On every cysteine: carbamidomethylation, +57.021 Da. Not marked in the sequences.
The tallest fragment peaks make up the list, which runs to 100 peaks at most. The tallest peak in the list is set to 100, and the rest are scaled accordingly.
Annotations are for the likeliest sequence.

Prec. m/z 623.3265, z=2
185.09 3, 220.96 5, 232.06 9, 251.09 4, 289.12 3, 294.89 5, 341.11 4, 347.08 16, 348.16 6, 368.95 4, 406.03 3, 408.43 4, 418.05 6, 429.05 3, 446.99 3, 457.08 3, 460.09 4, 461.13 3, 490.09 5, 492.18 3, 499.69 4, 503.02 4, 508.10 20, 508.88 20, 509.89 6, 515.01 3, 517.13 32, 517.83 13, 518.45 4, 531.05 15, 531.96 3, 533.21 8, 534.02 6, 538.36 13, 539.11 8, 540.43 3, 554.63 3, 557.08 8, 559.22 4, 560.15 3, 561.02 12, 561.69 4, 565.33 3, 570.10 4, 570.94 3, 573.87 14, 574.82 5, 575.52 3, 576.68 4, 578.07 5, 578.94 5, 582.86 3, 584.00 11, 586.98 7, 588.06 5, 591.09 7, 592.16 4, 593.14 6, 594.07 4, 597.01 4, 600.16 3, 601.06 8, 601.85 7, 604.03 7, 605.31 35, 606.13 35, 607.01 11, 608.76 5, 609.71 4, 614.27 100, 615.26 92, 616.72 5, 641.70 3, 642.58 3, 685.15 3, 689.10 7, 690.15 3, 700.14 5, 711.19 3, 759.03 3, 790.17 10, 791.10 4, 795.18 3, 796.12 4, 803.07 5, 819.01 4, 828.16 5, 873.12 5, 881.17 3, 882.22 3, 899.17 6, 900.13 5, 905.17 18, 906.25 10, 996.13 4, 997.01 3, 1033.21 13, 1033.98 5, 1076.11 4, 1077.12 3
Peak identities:
232.06: y2 +GR
347.08: y3 +D
460.09: y4 +I
561.02: y5 +T
689.10: y6 +Q
790.17: y7 +T
905.17: y8 +D
1033.21: y9 +Q
517.13: y9^2+
573.87: y10^2+ +L
341.11: b3 +VLQ
557.08: b5 +DT
685.15: b6 +Q
899.17: b8 +TI
508.10: y9-18^2+
539.11: b5-18
881.17: b8-18
614.27: parent-18^2+
690.15: y6 13C
791.10: y7 13C
906.25: y8 13C
Top candidate: VLQDTQTIDGR (0.99)
Elemental formula: C51H88N16O20 | Mass error: +1.9 ppm | Cleavages seen: 9 of 10 | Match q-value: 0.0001 | Measured neutral mass: 1244.638 Da

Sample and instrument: The peptides result from digestion with trypsin. Note that fragmentation was by CID. MS2 resolution: low (0.5 m/z tolerance).